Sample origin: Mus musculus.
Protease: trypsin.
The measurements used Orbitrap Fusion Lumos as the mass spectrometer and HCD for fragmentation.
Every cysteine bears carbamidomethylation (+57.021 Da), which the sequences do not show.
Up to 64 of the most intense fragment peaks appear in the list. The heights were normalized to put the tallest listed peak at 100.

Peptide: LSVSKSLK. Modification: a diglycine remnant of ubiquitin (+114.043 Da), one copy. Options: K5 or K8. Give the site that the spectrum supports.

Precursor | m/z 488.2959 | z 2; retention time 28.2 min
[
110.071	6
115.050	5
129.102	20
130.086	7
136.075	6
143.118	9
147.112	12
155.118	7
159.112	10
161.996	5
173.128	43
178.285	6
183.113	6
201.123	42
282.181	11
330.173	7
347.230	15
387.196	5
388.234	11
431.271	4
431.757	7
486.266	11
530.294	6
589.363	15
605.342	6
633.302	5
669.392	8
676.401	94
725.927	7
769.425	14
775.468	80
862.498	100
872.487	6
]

Take y1 at 147.112 and y3 at 347.230: this evidence fits K5 and not K8. site: K5 | peptide: LSVSK[GG]SLK.

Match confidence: high, 99%
Peak assignments:
129.102  y1-H2O
130.086  y1-NH3
147.112  y1
173.128  a2
183.113  b2-H2O
201.123  b2
282.181  b3-H2O
347.230  y3
388.234  y6²⁺
431.757  y7²⁺
530.294  internal SK[GG]SL
589.363  y4
676.401  y5
775.468  y6
862.498  y7